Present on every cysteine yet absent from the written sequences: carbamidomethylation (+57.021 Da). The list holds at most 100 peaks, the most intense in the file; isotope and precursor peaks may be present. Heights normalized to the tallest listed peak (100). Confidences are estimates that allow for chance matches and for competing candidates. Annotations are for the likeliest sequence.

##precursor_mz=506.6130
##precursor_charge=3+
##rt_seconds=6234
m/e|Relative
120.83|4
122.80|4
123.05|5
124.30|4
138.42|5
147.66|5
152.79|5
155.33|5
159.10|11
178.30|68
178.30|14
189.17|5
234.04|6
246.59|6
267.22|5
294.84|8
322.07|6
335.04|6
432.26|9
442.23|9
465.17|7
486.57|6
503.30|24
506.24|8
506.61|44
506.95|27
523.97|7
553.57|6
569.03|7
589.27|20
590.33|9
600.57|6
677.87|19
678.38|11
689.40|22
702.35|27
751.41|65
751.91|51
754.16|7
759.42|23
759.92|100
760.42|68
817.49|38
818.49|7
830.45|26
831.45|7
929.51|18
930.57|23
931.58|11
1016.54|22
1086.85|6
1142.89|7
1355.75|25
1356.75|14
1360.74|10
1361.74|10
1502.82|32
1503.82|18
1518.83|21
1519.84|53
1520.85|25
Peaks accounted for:
z1+: 159.10
z3+: 442.23
z4+: 589.27
z5+: 702.35
z6+: 830.45
z7+: 929.51
z8+: 1016.54
z12++: 677.87
c4+: 432.26
c5+: 503.30
c6+: 590.33
c7+: 689.40
c8+: 817.49
c9+: 930.57
c12+: 1360.74
z6+H+: 831.45
z12+H+: 1355.75
precursor+++: 506.61
precursor++: 759.42
precursor+++ isotope: 506.95
z12++ isotope: 678.38
c8+ isotope: 818.49
c9+ isotope: 931.58
z12+H+ isotope: 1356.75
c12+ isotope: 1361.74
First choice: FGPLASVKIM(ox)WPR
Est. probability: 0.99
Molecular formula: C72H112N18O16S
Calculated monoisotopic mass: 1516.8224 Da
Mass error: -3.5 ppm
Cleavages seen: 9 of 12
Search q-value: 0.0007
Protein: U2 snRNP-associated SURP motif-containing protein (U2SURP, O15042)

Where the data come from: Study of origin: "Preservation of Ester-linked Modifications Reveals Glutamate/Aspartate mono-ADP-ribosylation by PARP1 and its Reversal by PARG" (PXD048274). Sample organism: Homo sapiens. The sample: strain: U2OS; material: cells; genotype: HPF1 knockout; treatment: hydrogen peroxide; dose: 2 mM; time: 10 min; extract: whole cell lysate, mono-ADP-ribose peptide enrichment. The proteins had been digested by trypsin. Tandem mass spectra were obtained on Orbitrap Fusion Lumos by means of ETD fragmentation.